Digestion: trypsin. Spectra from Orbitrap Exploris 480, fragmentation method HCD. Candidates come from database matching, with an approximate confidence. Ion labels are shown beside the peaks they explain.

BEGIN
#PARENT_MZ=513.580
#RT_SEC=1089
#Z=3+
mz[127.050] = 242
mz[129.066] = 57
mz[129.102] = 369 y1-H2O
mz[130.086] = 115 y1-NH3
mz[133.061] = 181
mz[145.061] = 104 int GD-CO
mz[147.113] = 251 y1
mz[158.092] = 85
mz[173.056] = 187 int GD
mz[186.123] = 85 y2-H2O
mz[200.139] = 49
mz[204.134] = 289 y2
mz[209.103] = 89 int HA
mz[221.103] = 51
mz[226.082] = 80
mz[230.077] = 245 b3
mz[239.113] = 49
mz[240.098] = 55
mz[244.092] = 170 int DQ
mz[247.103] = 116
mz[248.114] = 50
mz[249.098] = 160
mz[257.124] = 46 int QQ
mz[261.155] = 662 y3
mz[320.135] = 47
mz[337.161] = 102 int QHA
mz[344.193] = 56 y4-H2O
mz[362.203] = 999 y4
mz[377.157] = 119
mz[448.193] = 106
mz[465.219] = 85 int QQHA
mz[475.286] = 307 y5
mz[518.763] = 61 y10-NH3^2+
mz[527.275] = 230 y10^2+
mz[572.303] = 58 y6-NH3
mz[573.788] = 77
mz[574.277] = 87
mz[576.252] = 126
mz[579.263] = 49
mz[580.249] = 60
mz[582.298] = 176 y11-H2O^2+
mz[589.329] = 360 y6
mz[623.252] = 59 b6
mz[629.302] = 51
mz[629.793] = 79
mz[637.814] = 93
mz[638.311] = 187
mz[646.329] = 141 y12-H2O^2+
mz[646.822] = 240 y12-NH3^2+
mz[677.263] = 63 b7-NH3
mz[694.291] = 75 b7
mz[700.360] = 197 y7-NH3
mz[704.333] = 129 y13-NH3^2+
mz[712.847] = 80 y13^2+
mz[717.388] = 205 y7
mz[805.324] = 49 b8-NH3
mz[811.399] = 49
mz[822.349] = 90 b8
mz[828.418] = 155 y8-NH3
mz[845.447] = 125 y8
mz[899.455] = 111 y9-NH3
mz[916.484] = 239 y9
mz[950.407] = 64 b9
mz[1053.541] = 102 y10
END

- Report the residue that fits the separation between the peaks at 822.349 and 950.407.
  They sit 128.058 apart, and that matches glutamine (Q) (residue mass 128.059).

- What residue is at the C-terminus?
  Lysine, symbol K.

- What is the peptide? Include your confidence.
  GGDQQHAQQNLTGGK
Certainty: 99%

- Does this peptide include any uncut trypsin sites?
  None.

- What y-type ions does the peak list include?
  y1, y2, y3, y4, y5, y6, y7, y8, y9, y10 and y13.

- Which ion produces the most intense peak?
  Ion: y4. m/z: 362.203. Corresponds to the last 4 residues (TGGK), charge 1+.

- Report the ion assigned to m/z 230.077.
  m/z 230.077, ion b3, the first 3 residues (GGD), charge 1+.